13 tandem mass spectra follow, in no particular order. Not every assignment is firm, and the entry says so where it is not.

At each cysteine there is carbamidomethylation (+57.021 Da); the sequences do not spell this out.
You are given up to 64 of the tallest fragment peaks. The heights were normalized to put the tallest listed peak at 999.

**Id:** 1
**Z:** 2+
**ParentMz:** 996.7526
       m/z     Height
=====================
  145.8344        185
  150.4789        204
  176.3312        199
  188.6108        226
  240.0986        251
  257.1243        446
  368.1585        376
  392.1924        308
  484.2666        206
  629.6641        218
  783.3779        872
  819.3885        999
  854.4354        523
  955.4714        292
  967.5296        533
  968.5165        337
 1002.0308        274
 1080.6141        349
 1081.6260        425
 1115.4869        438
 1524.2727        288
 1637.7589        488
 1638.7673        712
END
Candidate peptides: none found

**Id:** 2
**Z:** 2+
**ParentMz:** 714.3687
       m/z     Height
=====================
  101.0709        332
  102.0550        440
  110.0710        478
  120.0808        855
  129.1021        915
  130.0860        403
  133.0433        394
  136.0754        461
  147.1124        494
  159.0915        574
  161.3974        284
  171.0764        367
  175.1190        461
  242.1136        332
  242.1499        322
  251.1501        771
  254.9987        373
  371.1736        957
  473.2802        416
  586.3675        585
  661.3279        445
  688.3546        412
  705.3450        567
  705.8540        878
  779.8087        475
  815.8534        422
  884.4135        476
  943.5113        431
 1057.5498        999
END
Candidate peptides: no reliable match

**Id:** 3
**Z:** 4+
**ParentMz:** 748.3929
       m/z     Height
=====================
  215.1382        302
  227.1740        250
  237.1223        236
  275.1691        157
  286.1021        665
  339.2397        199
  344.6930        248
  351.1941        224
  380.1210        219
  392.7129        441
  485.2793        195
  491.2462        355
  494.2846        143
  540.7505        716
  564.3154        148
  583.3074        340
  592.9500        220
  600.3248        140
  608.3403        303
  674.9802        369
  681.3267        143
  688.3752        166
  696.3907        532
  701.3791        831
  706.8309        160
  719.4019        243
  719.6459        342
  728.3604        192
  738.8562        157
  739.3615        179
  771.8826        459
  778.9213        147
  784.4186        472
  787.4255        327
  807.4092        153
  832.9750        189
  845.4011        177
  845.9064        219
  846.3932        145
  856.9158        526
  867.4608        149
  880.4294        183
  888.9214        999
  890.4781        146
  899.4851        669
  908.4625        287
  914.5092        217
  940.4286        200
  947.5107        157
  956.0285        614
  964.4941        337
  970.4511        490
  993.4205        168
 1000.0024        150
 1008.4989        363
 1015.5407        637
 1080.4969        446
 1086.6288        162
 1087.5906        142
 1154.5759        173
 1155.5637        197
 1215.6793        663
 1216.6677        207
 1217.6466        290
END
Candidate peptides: none found

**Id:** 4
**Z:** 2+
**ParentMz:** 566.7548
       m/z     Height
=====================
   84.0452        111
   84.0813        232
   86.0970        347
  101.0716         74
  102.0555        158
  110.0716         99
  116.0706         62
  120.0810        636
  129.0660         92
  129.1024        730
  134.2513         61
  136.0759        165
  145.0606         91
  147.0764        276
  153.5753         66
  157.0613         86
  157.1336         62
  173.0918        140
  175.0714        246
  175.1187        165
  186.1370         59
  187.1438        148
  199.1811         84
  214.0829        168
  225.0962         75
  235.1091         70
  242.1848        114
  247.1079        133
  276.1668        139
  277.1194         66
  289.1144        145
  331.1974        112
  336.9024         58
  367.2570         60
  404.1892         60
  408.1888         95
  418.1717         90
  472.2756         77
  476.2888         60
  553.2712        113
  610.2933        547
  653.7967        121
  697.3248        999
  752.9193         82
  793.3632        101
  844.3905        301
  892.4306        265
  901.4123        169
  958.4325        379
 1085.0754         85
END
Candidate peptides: unassigned

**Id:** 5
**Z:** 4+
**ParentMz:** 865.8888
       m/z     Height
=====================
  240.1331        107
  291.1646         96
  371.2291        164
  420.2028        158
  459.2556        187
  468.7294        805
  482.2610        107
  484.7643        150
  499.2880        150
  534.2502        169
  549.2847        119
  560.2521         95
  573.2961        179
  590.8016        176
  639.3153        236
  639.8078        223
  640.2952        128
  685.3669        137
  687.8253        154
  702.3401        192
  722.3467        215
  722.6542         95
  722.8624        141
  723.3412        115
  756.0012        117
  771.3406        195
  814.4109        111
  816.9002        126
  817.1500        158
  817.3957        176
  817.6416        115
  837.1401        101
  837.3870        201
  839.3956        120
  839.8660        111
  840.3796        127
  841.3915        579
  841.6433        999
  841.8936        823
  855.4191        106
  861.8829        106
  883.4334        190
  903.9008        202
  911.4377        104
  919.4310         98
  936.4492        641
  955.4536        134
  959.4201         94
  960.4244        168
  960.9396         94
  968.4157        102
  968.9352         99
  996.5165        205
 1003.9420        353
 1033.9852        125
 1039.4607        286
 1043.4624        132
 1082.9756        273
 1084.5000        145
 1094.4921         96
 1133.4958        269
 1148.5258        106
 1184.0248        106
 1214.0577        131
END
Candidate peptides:
1) KEIQWES[Phospho]LTTSAAEGAHPS[Phospho]PLMPHENPASGK (98%)
Elemental formula: C143H224N40O54P2S
Calculated mass: 3459.5208 Da
Error: +1.5 ppm
Share of listed intensity explained: 82%
Cleavages seen: 22 of 30
Protein: G-protein coupled receptor 143 (GPR143, P51810)
Order taken from the database: K1-I3, S7-L8, G15-A16, P18-S19, P27-A28, S29-K31
Assigned peaks:
- b2-H2O, 240.1331
- y3, 291.1646
- b3, 371.2291
- y8(2+), 420.2028
- y5, 459.2556
- y9(2+), 468.7294
- b4-NH3, 482.2610
- b4, 499.2880
- y10(2+), 534.2502
- b9-H3PO4(2+), 549.2847
- y15(3+), 560.2521
- y6, 573.2961
- y11(2+), 590.8016
- y12(2+), 639.3153
- y12(2+) iso1, 639.8078
- b5, 685.3669
- y7, 702.3401
- y22(3+), 756.0012
- y14(2+), 771.3406
- b6, 814.4109
- y8, 839.3956
- y15(2+), 839.8660
- y15(2+) iso1, 840.3796
- p-H3PO4(4+), 841.3915
- p-H3PO4(4+) iso1, 841.6433
- p-H3PO4(4+) iso2, 841.8936
- b7-H3PO4, 883.4334
- y17(2+), 903.9008
- b17-H3PO4(2+), 911.4377
- y9-NH3, 919.4310
- y9, 936.4492
- y18-H2O(2+), 959.4201
- b17(2+), 960.4244
- b17(2+) iso1, 960.9396
- y18(2+), 968.4157
- b8-H3PO4, 996.5165
- y19(2+), 1003.9420
- y21-H3PO4(2+), 1033.9852
- y20(2+), 1039.4607
- b19-H3PO4(2+), 1043.4624
- y21(2+), 1082.9756
- y22-H3PO4(2+), 1084.5000
- b8, 1094.4921
- y22(2+), 1133.4958
- b21-H3PO4(2+), 1148.5258
- y23(2+), 1184.0248
- b22-H3PO4(2+), 1214.0577

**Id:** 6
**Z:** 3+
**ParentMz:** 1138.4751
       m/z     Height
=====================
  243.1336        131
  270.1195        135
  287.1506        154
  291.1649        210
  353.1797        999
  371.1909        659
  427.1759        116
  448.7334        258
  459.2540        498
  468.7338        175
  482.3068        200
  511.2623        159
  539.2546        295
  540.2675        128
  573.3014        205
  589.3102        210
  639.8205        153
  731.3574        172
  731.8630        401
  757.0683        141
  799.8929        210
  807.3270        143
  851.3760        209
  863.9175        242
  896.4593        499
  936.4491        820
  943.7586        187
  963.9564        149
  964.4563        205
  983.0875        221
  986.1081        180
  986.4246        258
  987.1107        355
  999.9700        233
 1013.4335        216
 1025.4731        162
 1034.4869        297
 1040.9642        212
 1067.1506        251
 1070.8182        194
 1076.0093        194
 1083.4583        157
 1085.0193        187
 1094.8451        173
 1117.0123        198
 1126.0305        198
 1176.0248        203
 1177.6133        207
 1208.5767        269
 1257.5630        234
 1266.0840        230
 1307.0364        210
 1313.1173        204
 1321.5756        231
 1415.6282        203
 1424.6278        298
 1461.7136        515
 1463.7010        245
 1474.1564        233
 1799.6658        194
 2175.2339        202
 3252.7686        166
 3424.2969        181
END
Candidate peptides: no reliable match

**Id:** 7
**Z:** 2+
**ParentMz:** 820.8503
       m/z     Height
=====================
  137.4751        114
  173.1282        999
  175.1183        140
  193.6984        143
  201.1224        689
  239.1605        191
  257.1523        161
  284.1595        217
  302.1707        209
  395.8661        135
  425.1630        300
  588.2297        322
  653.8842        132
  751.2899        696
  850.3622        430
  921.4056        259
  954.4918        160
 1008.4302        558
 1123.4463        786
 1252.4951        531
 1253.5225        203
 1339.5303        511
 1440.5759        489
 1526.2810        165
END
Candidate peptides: no confident match

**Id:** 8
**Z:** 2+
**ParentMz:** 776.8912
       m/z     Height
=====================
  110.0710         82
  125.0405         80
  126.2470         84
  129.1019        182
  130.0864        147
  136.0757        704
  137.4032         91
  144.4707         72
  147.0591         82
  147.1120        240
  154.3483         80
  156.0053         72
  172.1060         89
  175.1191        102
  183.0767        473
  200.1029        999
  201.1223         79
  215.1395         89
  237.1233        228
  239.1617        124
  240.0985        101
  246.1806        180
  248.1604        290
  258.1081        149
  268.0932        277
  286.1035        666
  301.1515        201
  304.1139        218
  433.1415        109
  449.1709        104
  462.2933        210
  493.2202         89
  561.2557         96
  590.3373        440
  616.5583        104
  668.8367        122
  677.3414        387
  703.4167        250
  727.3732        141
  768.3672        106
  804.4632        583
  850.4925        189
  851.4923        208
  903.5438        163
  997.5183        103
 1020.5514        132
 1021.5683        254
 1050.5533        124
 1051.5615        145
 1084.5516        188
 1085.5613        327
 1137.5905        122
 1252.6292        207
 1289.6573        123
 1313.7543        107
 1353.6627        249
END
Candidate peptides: unassigned

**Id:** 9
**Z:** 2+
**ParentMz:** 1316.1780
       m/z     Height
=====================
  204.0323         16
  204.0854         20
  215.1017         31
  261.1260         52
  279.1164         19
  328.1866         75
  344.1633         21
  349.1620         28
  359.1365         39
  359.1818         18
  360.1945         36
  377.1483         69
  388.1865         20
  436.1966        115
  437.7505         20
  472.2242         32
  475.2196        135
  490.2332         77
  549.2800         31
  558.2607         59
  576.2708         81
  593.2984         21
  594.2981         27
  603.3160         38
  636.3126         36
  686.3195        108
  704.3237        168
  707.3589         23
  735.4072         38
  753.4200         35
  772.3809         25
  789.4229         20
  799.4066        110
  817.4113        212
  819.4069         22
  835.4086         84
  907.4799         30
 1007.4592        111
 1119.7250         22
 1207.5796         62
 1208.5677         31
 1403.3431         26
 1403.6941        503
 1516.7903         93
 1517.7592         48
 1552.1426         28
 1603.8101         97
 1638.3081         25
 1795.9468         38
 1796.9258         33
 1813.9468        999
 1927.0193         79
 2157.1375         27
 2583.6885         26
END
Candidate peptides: none found

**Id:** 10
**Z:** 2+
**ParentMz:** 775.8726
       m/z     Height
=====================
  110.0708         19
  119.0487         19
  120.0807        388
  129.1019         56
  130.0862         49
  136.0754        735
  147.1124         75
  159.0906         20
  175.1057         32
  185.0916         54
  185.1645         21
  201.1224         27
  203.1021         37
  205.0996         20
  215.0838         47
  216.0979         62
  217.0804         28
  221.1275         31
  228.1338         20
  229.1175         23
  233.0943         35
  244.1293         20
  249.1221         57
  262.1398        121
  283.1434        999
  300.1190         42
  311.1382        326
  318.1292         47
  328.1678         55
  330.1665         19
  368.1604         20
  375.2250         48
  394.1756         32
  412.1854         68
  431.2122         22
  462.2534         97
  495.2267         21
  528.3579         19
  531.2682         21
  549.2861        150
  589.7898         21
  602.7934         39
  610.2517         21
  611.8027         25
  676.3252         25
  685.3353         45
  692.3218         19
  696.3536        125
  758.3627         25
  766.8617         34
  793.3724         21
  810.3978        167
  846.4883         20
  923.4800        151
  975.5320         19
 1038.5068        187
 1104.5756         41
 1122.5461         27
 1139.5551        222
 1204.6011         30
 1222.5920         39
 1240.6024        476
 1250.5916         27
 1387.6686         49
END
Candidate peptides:
1) FYTTVRPRTS[Phospho]DK (65%)
2) FYTTVRPRT[Phospho]SDK (20%)
Positional isomers that this scan does not fully resolve.
Protein: Target of Nesh-SH3 (ABI3BP, Q7Z7G0)
Assigned peaks, taking the likeliest candidate:
- imm. F, 120.0807
- y1-H2O, 129.1019
- y1-NH3, 130.0862
- imm. Y, 136.0754
- y1, 147.1124
- internal TT-CO, 175.1057
- internal TT-H2O, 185.0916
- internal TV, 201.1224
- internal TT, 203.1021
- y2-H2O, 244.1293
- y2, 262.1398
- a2, 283.1434
- b2, 311.1382
- b3-H2O, 394.1756
- b3, 412.1854
- b4-H2O, 495.2267
- y10-H2O(2+), 611.8027
- p-H2O(2+), 766.8617
- y8, 1038.5068
- y9, 1139.5551
- y10-H2O, 1222.5920
- y10, 1240.6024

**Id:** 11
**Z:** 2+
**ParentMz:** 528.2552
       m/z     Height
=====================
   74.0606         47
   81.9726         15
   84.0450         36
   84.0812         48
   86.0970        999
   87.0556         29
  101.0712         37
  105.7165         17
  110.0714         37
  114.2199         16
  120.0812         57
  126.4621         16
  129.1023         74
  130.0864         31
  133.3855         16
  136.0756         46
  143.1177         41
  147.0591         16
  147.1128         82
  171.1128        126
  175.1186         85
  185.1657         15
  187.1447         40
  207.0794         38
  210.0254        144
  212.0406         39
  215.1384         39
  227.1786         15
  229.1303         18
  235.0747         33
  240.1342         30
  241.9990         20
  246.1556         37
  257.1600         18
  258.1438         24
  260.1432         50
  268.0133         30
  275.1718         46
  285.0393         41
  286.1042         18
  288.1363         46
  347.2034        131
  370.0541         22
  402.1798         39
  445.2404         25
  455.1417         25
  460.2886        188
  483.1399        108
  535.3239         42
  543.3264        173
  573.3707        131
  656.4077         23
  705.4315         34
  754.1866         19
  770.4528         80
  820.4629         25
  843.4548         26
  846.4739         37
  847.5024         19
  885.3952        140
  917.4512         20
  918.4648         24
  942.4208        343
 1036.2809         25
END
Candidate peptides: no confident match

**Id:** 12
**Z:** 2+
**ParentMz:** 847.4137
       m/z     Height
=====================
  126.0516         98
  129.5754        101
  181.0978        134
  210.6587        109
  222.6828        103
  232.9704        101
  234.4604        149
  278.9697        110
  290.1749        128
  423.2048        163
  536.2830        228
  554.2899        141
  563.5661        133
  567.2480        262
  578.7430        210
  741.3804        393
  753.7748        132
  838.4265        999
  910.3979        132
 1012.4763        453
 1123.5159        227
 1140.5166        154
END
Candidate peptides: not identified

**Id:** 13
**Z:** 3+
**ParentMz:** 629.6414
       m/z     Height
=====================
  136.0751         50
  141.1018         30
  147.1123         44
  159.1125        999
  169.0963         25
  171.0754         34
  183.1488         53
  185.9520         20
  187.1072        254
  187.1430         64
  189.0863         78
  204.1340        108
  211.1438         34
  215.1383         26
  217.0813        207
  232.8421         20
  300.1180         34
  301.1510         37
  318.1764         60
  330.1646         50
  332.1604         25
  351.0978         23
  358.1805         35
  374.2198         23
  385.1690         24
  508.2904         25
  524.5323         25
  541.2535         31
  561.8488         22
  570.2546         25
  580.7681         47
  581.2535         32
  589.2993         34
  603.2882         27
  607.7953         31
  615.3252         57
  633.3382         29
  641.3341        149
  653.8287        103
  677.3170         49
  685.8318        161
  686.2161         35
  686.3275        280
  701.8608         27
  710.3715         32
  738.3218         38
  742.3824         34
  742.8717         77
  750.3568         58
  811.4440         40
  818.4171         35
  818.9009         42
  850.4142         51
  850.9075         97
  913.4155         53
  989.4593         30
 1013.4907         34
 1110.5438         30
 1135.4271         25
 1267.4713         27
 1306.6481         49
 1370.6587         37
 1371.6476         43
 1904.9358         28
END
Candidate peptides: no peptide assigned

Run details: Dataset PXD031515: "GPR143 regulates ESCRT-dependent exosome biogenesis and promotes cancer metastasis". This one is from Homo sapiens. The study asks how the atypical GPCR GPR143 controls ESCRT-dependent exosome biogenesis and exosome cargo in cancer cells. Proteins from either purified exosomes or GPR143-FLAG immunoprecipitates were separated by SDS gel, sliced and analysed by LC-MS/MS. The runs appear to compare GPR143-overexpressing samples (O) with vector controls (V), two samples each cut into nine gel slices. Instrument: Q Exactive.